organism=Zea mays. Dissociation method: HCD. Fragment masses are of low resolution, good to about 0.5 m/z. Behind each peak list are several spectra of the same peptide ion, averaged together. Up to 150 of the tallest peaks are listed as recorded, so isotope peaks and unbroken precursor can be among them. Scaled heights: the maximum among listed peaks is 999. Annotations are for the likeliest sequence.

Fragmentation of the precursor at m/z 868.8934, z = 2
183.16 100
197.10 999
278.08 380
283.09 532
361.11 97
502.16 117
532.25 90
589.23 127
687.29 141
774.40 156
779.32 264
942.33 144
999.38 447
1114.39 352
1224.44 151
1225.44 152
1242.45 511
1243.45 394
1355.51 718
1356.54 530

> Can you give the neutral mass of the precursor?
Multiplying (m/z − 1.00728) by 2 gives a neutral mass of 1735.772 Da.

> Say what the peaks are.
y2: 278.08
b3: 283.09
y6: 779.32
y7: 942.33
y8: 999.38
y10-H2O: 1224.44
y10-NH3: 1225.44
y10: 1242.45
y10 isotope: 1243.45
y11: 1355.51
y11 isotope: 1356.54

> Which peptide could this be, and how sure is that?
1. NAPVLENGYNEEEMK [confident]

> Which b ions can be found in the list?
b3.

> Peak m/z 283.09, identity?
The peak at m/z 283.09 is assigned to b3, which represents the first 3 residues (NAP), charge 1+.